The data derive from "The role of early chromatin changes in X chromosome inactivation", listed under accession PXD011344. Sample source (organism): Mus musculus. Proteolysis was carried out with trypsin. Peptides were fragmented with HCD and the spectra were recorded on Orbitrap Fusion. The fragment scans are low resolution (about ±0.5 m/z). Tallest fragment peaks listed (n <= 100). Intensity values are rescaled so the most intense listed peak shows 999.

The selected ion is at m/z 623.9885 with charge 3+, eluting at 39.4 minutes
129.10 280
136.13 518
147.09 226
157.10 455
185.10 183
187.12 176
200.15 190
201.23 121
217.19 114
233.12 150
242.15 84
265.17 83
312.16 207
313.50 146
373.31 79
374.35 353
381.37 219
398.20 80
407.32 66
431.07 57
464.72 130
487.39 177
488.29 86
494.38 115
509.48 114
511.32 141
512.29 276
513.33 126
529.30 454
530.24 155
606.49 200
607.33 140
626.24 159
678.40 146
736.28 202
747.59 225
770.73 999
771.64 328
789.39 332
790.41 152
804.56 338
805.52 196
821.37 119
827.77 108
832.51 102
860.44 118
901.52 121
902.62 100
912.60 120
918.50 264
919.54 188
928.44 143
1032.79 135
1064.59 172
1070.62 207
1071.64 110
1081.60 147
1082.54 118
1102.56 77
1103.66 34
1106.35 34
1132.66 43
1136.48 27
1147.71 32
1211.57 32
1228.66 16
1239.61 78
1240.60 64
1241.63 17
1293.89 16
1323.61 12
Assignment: KAQSNPYYNGPYLNLK
Estimated confidence: 99%
Modified residues: none; Error: +0.8 ppm; Bond coverage: 10 of 15; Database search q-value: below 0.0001; Protein match: LIM domain only 7 (Lmo7, A0AAQ4VMW3); Organism: Mus musculus; Observed mass: 1868.944 Da
Interpreted peaks:
m/z 129.10: y1-H2O
m/z 136.13: imm(Y)
m/z 147.09: y1
m/z 200.15: b2
m/z 242.15: y2-H2O
m/z 265.17: b5²⁺
m/z 374.35: y3
m/z 398.20: b4-NH3
m/z 487.39: y4
m/z 511.32: b5-H2O
m/z 512.29: b5-NH3
m/z 513.33: b5-NH3 isotope
m/z 529.30: b5
m/z 530.24: b5 isotope
m/z 626.24: b6
m/z 747.59: y6
m/z 789.39: b7
m/z 790.41: b7 isotope
m/z 804.56: y7
m/z 805.52: y7 isotope
m/z 901.52: y8-NH3
m/z 918.50: y8
m/z 919.54: y8 isotope
m/z 1064.59: y9-NH3
m/z 1081.60: y9
m/z 1082.54: y9 isotope